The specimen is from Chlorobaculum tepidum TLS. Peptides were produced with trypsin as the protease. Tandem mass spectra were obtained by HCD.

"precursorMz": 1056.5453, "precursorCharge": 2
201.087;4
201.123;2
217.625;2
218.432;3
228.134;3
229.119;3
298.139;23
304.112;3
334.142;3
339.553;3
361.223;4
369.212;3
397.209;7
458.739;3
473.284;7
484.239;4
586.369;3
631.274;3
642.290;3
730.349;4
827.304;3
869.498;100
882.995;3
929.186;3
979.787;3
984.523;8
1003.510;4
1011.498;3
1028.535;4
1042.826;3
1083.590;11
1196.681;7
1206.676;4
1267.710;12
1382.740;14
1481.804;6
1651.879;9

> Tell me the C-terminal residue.
It is arginine (R).

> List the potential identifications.
PAEVSM(+15.99)VDALVDPWLGAIGR (prob. 99%)

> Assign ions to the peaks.
201.087: internal AE
201.123: internal EV-28
229.119: internal EV
298.139: b3
334.142: internal VSM(+15.99)
369.212: a4
397.209: b4
473.284: y5
484.239: b5
586.369: y6
631.274: b6
730.349: b7
869.498: y8
984.523: y9
1083.590: y10
1196.681: y11
1267.710: y12
1382.740: y13
1481.804: y14
1651.879: y16-64

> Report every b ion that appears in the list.
b3, b4, b5, b6 and b7.

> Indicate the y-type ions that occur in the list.
y5, y6, y8, y9, y10, y11, y12, y13 and y14.